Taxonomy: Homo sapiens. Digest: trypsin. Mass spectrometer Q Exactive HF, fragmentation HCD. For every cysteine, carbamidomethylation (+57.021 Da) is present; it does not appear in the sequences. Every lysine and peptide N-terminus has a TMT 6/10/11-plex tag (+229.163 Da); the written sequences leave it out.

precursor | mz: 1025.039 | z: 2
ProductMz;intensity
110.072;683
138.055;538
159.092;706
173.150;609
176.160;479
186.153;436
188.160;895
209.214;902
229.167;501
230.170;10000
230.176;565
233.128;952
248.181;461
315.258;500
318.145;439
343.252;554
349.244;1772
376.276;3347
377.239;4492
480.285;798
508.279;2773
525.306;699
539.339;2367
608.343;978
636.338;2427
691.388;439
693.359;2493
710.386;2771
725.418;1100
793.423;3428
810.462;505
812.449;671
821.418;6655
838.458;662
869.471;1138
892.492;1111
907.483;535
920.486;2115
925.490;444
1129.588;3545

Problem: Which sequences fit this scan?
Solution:
* FMQGQVPYGSWYK (0.99)

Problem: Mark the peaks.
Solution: 376.276 [y(1)] | 539.339 [y(2)] | 725.418 [y(3)] | 812.449 [y(4)] | 869.471 [y(5)] | 1129.588 [y(7)] | 377.239 [b(1)] | 508.279 [b(2)] | 636.338 [b(3)] | 693.359 [b(4)] | 821.418 [b(5)] | 920.486 [b(6)] | 349.244 [a(1)] | 480.285 [a(2)] | 608.343 [a(3)] | 793.423 [a(5)] | 892.492 [a(6)] | 318.145 [PYG internal] | 159.092 [Imm-W] | 230.170 [cleaved tag]

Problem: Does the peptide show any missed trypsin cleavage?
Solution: None were missed.

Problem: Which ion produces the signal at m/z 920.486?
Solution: m/z 920.486 is b(6): the first 6 residues (FMQGQV), charge 1+.

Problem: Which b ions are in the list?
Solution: b1, b2, b3, b4, b5 and b6.